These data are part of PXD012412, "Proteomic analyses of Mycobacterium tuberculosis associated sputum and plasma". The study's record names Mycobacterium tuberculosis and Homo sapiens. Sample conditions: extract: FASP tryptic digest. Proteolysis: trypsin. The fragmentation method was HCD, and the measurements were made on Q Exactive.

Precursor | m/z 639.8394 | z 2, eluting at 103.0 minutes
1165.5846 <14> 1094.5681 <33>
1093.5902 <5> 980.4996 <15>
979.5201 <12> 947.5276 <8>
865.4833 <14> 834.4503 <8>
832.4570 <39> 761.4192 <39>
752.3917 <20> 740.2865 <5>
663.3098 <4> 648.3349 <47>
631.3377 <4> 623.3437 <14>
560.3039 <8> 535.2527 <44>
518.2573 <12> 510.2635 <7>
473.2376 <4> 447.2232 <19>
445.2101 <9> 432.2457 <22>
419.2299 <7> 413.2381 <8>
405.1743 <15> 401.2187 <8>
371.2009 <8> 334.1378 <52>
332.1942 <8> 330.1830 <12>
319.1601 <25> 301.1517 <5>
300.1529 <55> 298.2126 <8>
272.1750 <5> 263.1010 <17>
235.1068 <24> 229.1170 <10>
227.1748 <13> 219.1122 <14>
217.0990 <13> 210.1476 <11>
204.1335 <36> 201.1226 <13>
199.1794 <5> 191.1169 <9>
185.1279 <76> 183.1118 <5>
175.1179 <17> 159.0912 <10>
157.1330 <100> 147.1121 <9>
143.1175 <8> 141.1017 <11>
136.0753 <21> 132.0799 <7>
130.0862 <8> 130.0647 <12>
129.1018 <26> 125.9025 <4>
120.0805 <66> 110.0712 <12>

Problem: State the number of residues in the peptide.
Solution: 12 amino acid residues.

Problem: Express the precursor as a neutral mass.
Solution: It comes to 1277.664 Da, via (m/z − 1.00728) × 2.

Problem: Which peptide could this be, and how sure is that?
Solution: LADFALLCLDGK
Certainty: secure

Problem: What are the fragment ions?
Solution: 120.0805 is imm. F, 129.1018 is y1-18, 130.0862 is y1-17, 147.1121 is y1, 157.1330 is a2, 185.1279 is b2, 191.1169 is internal FA-28, 199.1794 is internal LL-28, 201.1226 is internal LD-28, 204.1335 is y2, 217.0990 is internal LC, 219.1122 is internal FA, 227.1748 is internal LL, 229.1170 is internal LD, 235.1068 is internal DF-28, 263.1010 is internal DF, 298.2126 is internal ALL, 300.1529 is b3, 301.1517 is y3-18, 319.1601 is y3, 330.1830 is internal LLC, 332.1942 is internal FAL, 334.1378 is internal ADF, 401.2187 is internal ALLC, 405.1743 is internal ADFA, 419.2299 is a4, 432.2457 is y4, 445.2101 is internal LCLD, 447.2232 is b4, 518.2573 is b5, 535.2527 is y5, 631.3377 is b6, 648.3349 is y6, 761.4192 is y7, 832.4570 is y8, 979.5201 is y9, 1165.5846 is y11

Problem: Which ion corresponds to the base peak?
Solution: The peak at m/z 157.1330 is a2: the first 2 residues (LA), charge 1+, minus CO.

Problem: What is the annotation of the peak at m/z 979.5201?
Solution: m/z 979.5201 = y9; the last 9 residues (FALLCLDGK), charge 1+.